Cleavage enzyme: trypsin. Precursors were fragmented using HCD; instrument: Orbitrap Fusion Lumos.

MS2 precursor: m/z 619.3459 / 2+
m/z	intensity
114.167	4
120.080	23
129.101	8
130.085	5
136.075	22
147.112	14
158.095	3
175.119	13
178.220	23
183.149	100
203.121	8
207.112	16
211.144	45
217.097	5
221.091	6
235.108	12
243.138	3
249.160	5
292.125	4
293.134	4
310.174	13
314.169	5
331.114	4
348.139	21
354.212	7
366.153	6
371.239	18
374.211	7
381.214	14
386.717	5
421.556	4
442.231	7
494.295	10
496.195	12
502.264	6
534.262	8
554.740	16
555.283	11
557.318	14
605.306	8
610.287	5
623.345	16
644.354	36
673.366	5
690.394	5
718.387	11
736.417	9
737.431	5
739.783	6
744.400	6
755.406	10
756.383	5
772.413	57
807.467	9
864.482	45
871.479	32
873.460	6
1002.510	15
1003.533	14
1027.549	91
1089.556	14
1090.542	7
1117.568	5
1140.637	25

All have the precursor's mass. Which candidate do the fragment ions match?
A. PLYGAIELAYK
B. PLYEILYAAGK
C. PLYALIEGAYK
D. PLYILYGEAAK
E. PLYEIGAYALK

PLYGAIELAYK, candidate A. b and y ion matches: 14 for A, 6 for B, 8 for C, 6 for D and 9 for E.

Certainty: secure, 99%
Ions assigned:
* 183.15 = a2+
* 1027.55 = y9+
* 864.48 = y8+
* 211.14 = b2+
* 1140.64 = y10+
* 136.08 = imm(Y)
* 207.11 = internal AY-CO
* 623.35 = y5+
* 381.21 = y3+
* 147.11 = y1+
* 310.17 = y2+
* 235.11 = internal AY
* 494.30 = y4+
* 807.47 = y7+
* 736.42 = y6+
* 129.10 = y1-H2O+
* 374.21 = b3+
* 221.09 = internal YG
* 502.26 = b5+
* 744.40 = b7+
* 314.17 = internal AIE
* 130.09 = y1-NH3+